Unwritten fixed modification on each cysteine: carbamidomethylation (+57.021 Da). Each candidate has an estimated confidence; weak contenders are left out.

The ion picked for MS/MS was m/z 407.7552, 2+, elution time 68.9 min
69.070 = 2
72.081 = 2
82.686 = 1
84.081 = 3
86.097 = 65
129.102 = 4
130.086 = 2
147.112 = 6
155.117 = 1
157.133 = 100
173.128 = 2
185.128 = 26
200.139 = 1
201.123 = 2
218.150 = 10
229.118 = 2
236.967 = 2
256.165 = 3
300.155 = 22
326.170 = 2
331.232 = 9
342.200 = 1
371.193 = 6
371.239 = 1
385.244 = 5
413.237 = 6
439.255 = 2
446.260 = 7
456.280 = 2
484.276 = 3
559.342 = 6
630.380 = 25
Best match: AIALDLAK (confidence 99%)
Modified residues: none; Elemental formula: C37H67N9O11; Theoretical neutral mass: 813.4960 Da; Share of listed intensity explained: 92%; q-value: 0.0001; Stretches of unproven order: A1-I2
Ion assignments: 147.11 -> y1, 218.15 -> y2, 331.23 -> y3, 446.26 -> y4, 559.34 -> y5, 630.38 -> y6, 185.13 -> b2, 256.17 -> b3, 484.28 -> b5, 129.10 -> y1-18, 130.09 -> y1-17, 200.14 -> y2-18, 201.12 -> y2-17, 157.13 -> a2, 456.28 -> a5, 229.12 -> internal-LD, 300.16 -> internal-ALD, 342.20 -> internal-LDL, 413.24 -> internal-IALD, 84.08 -> imm K-17, 86.10 -> imm L/I

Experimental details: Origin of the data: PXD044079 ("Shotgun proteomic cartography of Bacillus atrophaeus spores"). Taxonomy: Bacillus atrophaeus ATCC 9372. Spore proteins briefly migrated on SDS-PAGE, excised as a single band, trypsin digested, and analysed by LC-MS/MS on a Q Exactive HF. The sample: strain: ATCC 9372; material: spores; extract: SDS-PAGE single band, trypsin digest. The proteins underwent trypsin digestion. Acquisition instrument: Q Exactive HF.